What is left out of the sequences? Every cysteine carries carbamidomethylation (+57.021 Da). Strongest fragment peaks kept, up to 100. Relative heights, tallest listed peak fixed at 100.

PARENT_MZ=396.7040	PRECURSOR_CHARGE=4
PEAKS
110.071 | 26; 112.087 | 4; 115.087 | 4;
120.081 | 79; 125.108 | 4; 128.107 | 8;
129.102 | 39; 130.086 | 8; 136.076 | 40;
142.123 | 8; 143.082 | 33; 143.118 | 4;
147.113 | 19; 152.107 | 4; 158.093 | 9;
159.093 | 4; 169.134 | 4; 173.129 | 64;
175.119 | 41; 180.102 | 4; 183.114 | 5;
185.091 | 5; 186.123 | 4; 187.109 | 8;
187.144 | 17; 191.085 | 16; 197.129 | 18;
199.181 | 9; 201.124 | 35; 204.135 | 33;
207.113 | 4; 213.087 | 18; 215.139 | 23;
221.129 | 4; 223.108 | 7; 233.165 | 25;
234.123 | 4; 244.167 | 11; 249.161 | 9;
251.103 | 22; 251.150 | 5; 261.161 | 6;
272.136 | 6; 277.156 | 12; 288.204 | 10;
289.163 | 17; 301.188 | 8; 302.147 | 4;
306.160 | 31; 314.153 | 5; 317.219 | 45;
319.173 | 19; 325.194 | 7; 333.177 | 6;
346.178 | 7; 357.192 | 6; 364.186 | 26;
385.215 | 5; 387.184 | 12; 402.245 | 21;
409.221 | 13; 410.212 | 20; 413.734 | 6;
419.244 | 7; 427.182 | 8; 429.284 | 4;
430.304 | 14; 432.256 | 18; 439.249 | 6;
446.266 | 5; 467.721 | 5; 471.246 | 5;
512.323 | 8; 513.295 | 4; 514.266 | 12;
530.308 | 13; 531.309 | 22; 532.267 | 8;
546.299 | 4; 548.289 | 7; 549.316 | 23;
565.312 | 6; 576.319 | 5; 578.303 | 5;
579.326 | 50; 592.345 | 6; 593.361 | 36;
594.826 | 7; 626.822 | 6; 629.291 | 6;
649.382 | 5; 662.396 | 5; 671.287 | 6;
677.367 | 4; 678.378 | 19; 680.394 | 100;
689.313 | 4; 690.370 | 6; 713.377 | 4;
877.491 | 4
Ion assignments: y1 147.113; y2 244.167; y3 301.188; y4 429.284; y5 576.319; y6 713.377; y6++ 357.192; y7++ 413.734; y8++ 471.246; y11++ 626.822; b2 201.124; y1-H2O 129.102; y1-NH3 130.086; y5-CH4SO 512.323; y6-CH4SO 649.382; y6-CH4SO++ 325.194; y8-CH4SO 877.491; y8-CH4SO++ 439.249; y11-CH4SO++ 594.826; b2-H2O 183.114; b3-H2O 314.153; a2 173.129; imm H 110.071
Ranking:
- ISMPDVDLHM[+15.9949]KGPK (99%)
Modifications: oxidation on M10; Explained intensity: 20%; Protein match: Neuroblast differentiation-associated protein AHNAK (AHNAK, Q09666); Protein positions: 946-959

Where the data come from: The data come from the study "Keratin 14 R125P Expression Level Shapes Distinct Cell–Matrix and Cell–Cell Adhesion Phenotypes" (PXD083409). Material from Homo sapiens was analysed. Sample conditions: material: integrin adhesion complexes from keratinocytes; time: 72 h culture; extract: DTBP-crosslinked integrin adhesion complex isolation, in-gel trypsin digestion. The protease here was trypsin. Measurements were performed with Q Exactive HF as the instrument.